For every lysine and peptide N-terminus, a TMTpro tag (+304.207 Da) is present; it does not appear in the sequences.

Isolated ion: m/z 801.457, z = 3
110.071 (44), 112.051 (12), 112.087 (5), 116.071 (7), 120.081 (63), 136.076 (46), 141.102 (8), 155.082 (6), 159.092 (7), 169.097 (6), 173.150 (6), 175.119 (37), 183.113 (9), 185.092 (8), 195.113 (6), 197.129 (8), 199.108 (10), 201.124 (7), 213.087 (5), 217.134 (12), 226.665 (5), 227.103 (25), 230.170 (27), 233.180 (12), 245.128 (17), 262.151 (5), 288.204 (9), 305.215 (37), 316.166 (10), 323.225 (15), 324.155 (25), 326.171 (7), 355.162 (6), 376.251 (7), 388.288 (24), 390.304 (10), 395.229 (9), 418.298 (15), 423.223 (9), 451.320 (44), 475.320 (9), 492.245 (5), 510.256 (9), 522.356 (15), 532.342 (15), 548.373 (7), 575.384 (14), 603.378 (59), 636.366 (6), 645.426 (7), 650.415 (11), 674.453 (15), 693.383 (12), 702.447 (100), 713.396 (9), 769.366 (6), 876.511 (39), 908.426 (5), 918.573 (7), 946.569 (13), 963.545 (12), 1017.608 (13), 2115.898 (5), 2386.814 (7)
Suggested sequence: LGGAVPFAPPEVSPEQAK
P(correct): 99%
PTMs: only the fixed ones
Chemical formula: C98[13C]14H178N22[15N]4O31
Calculated monoisotopic mass: 2401.3502 Da
Explained intensity: 65%
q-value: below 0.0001
Protein's organism: Homo sapiens
Precursor neutral mass: 2401.349 Da
Peak annotations:
702.45  b5
120.08  immonium F
603.38  b4
451.32  y1
876.51  y5
305.22  tag ion
324.16  internal PPE
227.10  internal PE
245.13  internal PF
674.45  a5
532.34  b3
522.36  y2
418.30  b1
575.38  a4
946.57  b7
1017.61  b8
217.13  internal PF-CO
693.38  y10++
963.55  y6
650.42  y3
316.17  internal PFA
390.30  a1
199.11  internal PE-CO
423.22  internal PPEV
475.32  b2
510.26  internal PPEVS
141.10  internal AP-CO
197.13  internal VP
185.09  internal SP
326.17  internal PEV
918.57  a7
169.10  internal AP
355.16  internal PEQ
195.11  internal PP

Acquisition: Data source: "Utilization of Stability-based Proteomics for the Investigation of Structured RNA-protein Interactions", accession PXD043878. The sample was obtained from Homo sapiens. Sample conditions: strain: LNCaP; material: nuclear lysate. The peptides result from digestion with trypsin. Measured on Orbitrap Exploris 480 (HCD).